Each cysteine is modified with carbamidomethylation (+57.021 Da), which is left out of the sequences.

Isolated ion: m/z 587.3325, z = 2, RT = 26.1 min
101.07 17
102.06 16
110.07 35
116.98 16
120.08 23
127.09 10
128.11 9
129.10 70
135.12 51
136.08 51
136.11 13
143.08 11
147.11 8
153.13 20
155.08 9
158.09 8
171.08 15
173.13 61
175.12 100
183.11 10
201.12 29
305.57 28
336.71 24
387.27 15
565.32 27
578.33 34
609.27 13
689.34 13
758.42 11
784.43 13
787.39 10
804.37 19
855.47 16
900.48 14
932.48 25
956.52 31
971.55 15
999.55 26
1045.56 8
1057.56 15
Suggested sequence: VTTAEREIVR
Confidence in the match: 99%
Other candidates: none in contention
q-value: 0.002
Order not fixed by the main ion series: V1-T2, T3-E5, R6-E7
Peak annotations:
* 102.06 = immonium E
* 158.09 = y1-NH3
* 173.13 = a2
* 175.12 = y1
* 183.11 = b2-H2O
* 201.12 = b2
* 336.71 = y5 2+
* 387.27 = y3
* 578.33 = precursor-H2O 2+
* 784.43 = y6-NH3
* 787.39 = b7
* 855.47 = y7-NH3
* 900.48 = b8
* 956.52 = y8-NH3
* 971.55 = a9
* 999.55 = b9
* 1057.56 = y9-NH3

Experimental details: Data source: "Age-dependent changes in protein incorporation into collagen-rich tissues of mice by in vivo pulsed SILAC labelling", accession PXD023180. The origin of the sample is Mus musculus. Sample details: treatment: pulsed SILAC heavy lysine diet. Digestion of the proteins employed trypsin. For these spectra the fragmentation method was HCD.